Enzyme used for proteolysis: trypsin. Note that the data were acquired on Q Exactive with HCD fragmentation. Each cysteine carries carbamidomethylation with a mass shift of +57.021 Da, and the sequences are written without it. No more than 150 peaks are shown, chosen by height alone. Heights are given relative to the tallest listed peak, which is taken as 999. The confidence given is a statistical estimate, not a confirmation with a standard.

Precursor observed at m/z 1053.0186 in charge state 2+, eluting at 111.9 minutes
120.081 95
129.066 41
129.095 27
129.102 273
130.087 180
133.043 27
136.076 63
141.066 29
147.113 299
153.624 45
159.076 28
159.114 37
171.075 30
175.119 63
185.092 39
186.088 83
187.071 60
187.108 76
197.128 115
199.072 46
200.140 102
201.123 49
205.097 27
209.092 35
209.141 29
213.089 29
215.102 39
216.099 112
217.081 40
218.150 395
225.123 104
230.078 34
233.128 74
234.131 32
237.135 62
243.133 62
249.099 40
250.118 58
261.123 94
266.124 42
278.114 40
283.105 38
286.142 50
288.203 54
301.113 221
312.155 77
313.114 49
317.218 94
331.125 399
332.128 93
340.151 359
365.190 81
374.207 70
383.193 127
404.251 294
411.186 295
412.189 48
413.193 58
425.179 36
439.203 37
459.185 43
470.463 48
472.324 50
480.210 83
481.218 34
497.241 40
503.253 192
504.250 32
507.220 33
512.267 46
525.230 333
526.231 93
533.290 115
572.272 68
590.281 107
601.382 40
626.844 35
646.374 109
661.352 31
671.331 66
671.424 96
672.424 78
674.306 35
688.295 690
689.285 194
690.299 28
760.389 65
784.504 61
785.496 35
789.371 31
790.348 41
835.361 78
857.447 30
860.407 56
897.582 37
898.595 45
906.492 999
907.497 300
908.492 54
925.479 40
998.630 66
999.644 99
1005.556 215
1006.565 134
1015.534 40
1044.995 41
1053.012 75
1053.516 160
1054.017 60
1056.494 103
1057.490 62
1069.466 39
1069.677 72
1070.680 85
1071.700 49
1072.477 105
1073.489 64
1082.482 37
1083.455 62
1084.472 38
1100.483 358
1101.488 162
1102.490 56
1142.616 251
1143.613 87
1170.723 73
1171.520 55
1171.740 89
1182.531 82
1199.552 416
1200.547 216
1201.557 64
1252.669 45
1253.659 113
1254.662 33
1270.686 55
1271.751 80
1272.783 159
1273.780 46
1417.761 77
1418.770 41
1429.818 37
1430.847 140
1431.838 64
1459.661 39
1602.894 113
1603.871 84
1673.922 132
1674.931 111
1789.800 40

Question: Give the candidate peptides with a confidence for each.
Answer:
1) (-17.03)-QIDANYFQHVPYLESVAK - 99%

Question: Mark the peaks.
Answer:
906.49	y8+
688.30	b6+
1199.55	b10+
218.15	y2+
340.15	b3+
1100.48	b9+
525.23	b5+
907.50	y8+ 13C
147.11	y1+
411.19	b4+
404.25	y4+
129.10	y1-H2O+
1142.62	y10+
301.11	int DAN
1200.55	b10+ 13C
1005.56	y9+
503.25	int PYLE
130.09	y1-NH3+
1101.49	b9+ 13C
1006.57	y9+ 13C
383.19	a4+
197.13	a2+
533.29	y5+
1253.66	y11-NH3+
646.37	y6+
590.28	int PYLES
1072.48	a9+
225.12	b2+
200.14	y2-H2O+
120.08	F immonium
317.22	y3+
261.12	int PY
526.23	b5+ 13C
1143.61	y10+ 13C
186.09	int AN
1182.53	b10-NH3+
365.19	int QHV
835.36	b7+
312.16	a3+
1417.76	y12+
187.11	int SV
233.13	int PY-CO
374.21	int PYL
1201.56	b10+ 13C2
1073.49	a9+ 13C
136.08	Y immonium
237.14	int HV
1083.46	b9-NH3+
243.13	int LE
187.07	int DA
250.12	int NY-CO
413.19	int FQH
1102.49	b9+ 13C2
1270.69	y11+
201.12	y2-NH3+
412.19	b4+ 13C
199.07	int ES-H2O
1252.67	y11-H2O+
266.12	int QH
1418.77	y12+ 13C
217.08	int ES
278.11	int NY
1459.66	b12+
1082.48	b9-H2O+
159.11	int SV-CO
425.18	int NYF
626.84	y11-H2O++
507.22	b5-H2O+
1254.66	y11-NH3+ 13C
209.14	int HV-CO
159.08	int DA-CO
Likely interfering peptide: TNDVAGDGTTTATLLAQAIIR, 2+, precursor 1051.56. Ions: y1+ 175.12, b2+ 216.10, y2+ 288.20, b3+ 331.13, y4+ 472.32, y6+ 671.42, y7+ 784.50, y8+ 897.58, y9+ 998.63, y10+ 1069.68, y11+ 1170.72